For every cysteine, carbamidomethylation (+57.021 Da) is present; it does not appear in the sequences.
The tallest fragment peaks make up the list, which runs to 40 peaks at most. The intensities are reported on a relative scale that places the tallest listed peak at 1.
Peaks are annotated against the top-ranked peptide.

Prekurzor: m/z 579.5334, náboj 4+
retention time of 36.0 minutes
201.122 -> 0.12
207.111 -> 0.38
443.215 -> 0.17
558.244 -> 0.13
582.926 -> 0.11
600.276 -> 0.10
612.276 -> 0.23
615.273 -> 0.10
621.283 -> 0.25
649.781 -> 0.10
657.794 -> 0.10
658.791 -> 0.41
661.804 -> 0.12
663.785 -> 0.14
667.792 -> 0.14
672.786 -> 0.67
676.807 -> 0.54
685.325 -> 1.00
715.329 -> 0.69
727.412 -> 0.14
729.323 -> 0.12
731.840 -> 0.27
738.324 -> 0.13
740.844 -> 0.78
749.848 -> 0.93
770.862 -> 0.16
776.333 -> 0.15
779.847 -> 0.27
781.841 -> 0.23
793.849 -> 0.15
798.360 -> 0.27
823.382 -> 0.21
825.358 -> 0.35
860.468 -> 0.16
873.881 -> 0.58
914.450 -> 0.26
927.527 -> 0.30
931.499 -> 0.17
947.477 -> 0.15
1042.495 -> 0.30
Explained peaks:
873.881	y14^2+
825.358	y13^2+
1042.495	y8
914.450	y7
781.841	y12^2+
443.215	y3
738.324	y11^2+
558.244	y4
729.323	y11-H2O^2+
582.926	y14^3+
Hits:
1. AIITGLPSSCSWQDLKDHMR (prob. 0.90)
PTMs: only the fixed ones
Chemical formula: C99H159N29O31S2
Calculated mass: 2314.1198 Da
Matched intensity: 21%
Residues whose order the peaks leave open: A1-L6, C10-W12, D14-K16, H18-R20

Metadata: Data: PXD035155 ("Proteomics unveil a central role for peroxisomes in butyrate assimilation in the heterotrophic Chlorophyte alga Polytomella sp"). Sample origin: Polytomella sp. SAG 198.80. Experimental condition: strain: SAG 198.80; material: cells; medium: HAP medium with acetate (1 gC/L); time: exponential growth phase. The peptides come from proteins digested with trypsin. Tandem mass spectra were obtained on Q Exactive HF.